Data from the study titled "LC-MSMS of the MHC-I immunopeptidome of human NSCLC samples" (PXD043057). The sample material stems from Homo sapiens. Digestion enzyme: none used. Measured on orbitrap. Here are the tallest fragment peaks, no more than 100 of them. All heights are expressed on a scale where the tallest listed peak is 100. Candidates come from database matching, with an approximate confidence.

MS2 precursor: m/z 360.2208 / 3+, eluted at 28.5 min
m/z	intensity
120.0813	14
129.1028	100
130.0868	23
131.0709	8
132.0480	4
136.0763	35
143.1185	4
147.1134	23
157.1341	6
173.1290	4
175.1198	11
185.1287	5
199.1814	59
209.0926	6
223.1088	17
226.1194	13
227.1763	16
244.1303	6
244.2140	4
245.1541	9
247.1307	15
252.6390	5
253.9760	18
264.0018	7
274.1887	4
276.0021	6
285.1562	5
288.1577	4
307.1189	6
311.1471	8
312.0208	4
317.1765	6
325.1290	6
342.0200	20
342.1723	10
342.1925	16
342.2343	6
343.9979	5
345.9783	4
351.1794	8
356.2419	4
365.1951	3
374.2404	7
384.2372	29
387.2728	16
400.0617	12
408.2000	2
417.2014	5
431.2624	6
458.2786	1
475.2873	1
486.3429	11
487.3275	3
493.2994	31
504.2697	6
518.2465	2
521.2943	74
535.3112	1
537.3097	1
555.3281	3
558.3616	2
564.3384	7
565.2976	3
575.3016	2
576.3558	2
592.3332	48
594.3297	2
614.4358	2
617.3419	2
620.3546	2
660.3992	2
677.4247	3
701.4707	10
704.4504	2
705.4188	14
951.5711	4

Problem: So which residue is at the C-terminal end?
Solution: K, lysine.

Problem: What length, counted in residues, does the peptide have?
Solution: The peptide is 9 residues long.

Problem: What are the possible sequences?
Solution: RINHALLNK [0.99]

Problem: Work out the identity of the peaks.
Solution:
129.1028  y1-18
130.0868  y1-17
147.1134  y1
244.1303  y2-17
252.6390  b4-17(2+)
288.1577  b5-17(2+)
356.2419  a3
365.1951  int(INH)
374.2404  y3
384.2372  b3
487.3275  y4
493.2994  a4
504.2697  b4-17
521.2943  b4
558.3616  y5
564.3384  a5
575.3016  b5-17
592.3332  b5
677.4247  a6
705.4188  b6

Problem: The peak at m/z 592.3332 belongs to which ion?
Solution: The peak at m/z 592.3332 is b5: the first 5 residues (RINHA), charge 1+.